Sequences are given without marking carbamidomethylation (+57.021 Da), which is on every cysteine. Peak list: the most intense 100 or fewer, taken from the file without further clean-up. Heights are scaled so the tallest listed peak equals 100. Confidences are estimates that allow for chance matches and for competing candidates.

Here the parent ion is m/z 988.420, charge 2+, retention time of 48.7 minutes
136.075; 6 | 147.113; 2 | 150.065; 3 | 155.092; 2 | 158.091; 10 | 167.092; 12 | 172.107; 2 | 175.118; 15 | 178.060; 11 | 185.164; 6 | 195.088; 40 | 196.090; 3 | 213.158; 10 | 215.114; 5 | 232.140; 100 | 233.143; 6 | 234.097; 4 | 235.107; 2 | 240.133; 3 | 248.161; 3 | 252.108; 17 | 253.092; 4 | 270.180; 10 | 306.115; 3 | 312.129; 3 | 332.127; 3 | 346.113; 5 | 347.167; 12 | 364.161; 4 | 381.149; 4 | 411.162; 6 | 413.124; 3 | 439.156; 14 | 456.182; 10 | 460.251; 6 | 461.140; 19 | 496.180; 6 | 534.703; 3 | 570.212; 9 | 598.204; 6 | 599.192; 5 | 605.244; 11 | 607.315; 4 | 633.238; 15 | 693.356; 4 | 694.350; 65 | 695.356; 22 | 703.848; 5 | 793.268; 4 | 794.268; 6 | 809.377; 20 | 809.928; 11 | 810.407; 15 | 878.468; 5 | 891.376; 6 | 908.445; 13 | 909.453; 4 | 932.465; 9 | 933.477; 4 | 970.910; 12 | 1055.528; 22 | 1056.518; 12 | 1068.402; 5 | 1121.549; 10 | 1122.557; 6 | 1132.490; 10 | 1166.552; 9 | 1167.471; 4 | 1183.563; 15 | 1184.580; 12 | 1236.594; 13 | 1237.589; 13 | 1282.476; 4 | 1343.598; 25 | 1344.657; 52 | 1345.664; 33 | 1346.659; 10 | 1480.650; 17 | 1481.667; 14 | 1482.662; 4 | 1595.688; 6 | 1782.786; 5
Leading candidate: GHGEDHCQFVDSFLDGR
Certainty: 0.99
Chemical formula: C83H118N26O29S | Monoisotopic mass: 1974.8279 Da | Protein: Target of Nesh-SH3 (ABI3BP, Q7Z7G0) | Location: 1000-1016 | Organism: Homo sapiens | Observed mass: 1974.825 Da | Order not shown by the fragments: G1-H2
Ions assigned: 232.140 y2 | 694.350 y6 | 195.088 b2 | 1343.598 y11 | 1055.528 y9 | 695.356 y6 M+1 | 809.377 y7 | 252.108 b3 | 1480.650 y12 | 633.238 b6 | 175.118 y1 | 1183.563 y10 | 439.156 internal HGED | 908.445 y8 | 167.092 a2 | 347.167 y3 | 605.244 a6 | 158.091 y1-17 | 1166.552 y10-17 | 496.180 b5 | 233.143 y2 M+1 | 460.251 y4 | 891.376 y15^2 | 1595.688 y13 | 215.114 y2-17 | 1068.402 b9 | 253.092 internal DH | 793.268 b7 | 607.315 y5 | 1282.476 b11 | 909.453 y8 M+1 | 381.149 b4 | 1167.471 b10 | 234.097 b3-18 | 534.703 b9^2 | 413.124 internal DHC | 196.090 b2 M+1 | 235.107 internal SF

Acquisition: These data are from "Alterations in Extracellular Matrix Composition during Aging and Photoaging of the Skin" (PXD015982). Material from Homo sapiens was analysed. The study examines how intrinsic aging and photoaging change the proteomic composition of the human dermal extracellular matrix. Skin from six donors in two groups (likely young and aged) was sampled at the hip, the inner arm (sun-protected) and the forearm (sun-exposed). Each sample was split into sequential cellular, soluble ECM and insoluble ECM fractions, which were analysed separately. The sample: material: skin, inner arm (sun-protected). The peptides result from digestion with trypsin. These spectra were measured on LTQ Orbitrap Velos.